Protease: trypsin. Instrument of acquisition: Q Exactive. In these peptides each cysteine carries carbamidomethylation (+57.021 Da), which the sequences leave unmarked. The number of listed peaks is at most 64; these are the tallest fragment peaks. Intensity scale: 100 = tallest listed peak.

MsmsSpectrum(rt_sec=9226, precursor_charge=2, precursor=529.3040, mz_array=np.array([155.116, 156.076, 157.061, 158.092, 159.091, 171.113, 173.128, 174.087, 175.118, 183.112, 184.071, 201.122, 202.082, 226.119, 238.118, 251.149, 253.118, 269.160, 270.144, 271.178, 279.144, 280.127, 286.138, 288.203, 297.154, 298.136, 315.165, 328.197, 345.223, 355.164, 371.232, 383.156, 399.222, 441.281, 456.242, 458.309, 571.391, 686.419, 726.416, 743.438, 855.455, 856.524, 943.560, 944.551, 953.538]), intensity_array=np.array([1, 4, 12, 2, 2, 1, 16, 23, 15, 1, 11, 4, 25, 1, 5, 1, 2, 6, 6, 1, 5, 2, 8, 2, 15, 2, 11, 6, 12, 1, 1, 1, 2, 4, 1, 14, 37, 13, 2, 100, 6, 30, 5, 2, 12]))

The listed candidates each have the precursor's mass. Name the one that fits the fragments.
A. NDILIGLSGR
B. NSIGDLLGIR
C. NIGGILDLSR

Answer: B
Count of matched b and y ions: 3 for A, 11 for B and 2 for C.

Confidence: 99%
Ions assigned: y1 = 175.118, y2 = 288.203, y3 = 345.223, y4 = 458.309, y5 = 571.391, y6 = 686.419, y7 = 743.438, y8 = 856.524, y9 = 943.560, b2 = 202.082, b3 = 315.165, y1-NH3 = 158.092, y2-NH3 = 271.178, y3-NH3 = 328.197, y4-NH3 = 441.281, y7-NH3 = 726.416, b2-H2O = 184.071, b3-H2O = 297.154, b3-NH3 = 298.136, b4-NH3 = 355.164, a2 = 174.087, internal IG = 171.113, internal SI-CO = 173.128, internal SI-H2O = 183.112, internal SI = 201.122, internal IGD = 286.138, internal IGDL = 399.222